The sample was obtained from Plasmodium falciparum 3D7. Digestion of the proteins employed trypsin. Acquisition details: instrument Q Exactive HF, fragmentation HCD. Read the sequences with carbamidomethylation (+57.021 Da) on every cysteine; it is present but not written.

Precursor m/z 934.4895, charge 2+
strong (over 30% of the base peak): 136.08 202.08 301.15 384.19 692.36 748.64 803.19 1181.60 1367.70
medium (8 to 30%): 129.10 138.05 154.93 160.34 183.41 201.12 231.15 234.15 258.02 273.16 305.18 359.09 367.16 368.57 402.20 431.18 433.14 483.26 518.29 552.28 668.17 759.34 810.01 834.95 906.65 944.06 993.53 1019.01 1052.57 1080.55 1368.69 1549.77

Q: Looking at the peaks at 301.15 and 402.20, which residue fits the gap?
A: Here the gap is 101.05, a match for threonine (T) with its residue mass of 101.05.

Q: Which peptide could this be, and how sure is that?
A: SNVTVSVTSSTISSNVASK (99%)

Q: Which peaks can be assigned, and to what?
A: y_1-H2O = 129.10, VT internal = 201.12, b_2 = 202.08, y_2 = 234.15, a_3 = 273.16, b_3 = 301.15, y_3 = 305.18, b_4-H2O = 384.19, b_4 = 402.20, b_5-H2O = 483.26, y_5 = 518.29, y_7 = 692.36, y_10 = 993.53, y_11 = 1080.55, y_12 = 1181.60, y_14 = 1367.70

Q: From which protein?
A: Keratin, type II cytoskeletal 2 epidermal (KRT2, P35908, Homo sapiens), residues 497 to 515.

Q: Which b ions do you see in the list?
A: b2, b3 and b4.